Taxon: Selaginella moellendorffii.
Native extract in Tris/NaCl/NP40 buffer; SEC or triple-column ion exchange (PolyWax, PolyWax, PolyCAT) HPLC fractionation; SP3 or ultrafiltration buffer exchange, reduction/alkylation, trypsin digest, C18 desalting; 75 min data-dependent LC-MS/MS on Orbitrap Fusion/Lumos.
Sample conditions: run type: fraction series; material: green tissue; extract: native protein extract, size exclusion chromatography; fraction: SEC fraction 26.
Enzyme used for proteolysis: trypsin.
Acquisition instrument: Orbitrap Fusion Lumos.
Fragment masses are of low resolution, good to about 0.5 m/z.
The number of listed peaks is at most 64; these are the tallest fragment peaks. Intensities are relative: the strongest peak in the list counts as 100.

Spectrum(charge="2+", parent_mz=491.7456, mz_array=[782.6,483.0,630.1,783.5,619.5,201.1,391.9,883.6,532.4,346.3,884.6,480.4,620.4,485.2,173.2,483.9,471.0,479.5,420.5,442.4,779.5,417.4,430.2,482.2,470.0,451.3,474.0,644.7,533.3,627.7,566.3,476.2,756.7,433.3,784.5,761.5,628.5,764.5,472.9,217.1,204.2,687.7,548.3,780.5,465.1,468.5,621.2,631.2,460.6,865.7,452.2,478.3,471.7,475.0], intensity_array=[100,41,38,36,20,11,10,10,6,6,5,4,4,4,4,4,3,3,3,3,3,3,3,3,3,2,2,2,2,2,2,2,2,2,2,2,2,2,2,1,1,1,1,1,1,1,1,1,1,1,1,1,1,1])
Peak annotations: 782.6 is y8; 483.0 is prec-H2O^2; 783.5 is y8 M+1; 619.5 is y7; 201.1 is b2; 391.9 is y8^2; 883.6 is y9; 532.4 is y6; 346.3 is b3-H2O; 884.6 is y9 M+1; 620.4 is y7 M+1; 173.2 is a2; 442.4 is y9^2; 779.5 is b8; 417.4 is y5; 451.3 is b4; 533.3 is y6 M+1; 780.5 is b8 M+1
Candidate: VTYSDGGVGK
Chance of being right: 99%
Runners-up: nothing close
Chemical formula: C42H67N11O16
Explained intensity: 72%
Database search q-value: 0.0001
Neutral mass: 981.477 Da
Order taken from the database: G6-V8, G9-K10